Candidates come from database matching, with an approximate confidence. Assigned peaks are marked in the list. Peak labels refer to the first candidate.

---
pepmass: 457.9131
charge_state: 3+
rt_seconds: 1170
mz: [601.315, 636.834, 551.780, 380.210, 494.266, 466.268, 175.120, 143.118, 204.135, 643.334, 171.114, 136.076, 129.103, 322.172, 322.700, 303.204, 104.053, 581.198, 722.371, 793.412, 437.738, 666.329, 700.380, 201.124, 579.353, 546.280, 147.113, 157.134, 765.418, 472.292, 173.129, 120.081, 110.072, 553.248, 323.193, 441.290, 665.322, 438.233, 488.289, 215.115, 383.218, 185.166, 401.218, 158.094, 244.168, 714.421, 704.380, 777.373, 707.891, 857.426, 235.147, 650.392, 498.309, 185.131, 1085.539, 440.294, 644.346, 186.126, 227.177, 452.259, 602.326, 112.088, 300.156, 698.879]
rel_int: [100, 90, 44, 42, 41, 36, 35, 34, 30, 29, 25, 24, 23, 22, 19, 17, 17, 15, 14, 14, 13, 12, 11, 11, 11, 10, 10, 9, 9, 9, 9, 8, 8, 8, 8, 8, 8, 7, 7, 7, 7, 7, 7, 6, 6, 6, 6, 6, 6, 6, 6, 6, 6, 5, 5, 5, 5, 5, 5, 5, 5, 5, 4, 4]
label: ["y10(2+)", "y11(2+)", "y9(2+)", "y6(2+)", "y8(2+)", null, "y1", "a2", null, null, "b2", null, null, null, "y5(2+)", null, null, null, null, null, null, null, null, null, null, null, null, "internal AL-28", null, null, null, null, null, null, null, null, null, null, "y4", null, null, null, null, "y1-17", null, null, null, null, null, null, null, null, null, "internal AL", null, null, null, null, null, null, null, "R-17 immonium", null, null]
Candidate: VAVDIDDREALR
Match confidence: 0.99
Molecular formula: C57H98N18O21; Monoisotopic mass: 1370.7154 Da; Precursor error: +1.5 ppm; Bonds covered: 8 of 11; Source protein: Uncharacterized protein (DVU_2930, Q727C5); Protein positions: 5-16; Measured neutral mass: 1370.717 Da; Order not shown by the fragments: I5-D6, E9-L11

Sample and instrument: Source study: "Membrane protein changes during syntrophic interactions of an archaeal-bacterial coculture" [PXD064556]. The study's record names Nitratidesulfovibrio vulgaris str. Hildenborough and Methanococcus maripaludis S2. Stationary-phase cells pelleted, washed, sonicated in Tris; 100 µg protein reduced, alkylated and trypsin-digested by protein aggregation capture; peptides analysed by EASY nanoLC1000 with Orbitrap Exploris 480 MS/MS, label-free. The sample: material: whole cells; medium: CCMA medium, anaerobic, 37 °C; time: stationary phase. Digestion of the proteins employed trypsin. Peptides were fragmented with HCD and the spectra were recorded on Orbitrap Exploris 480.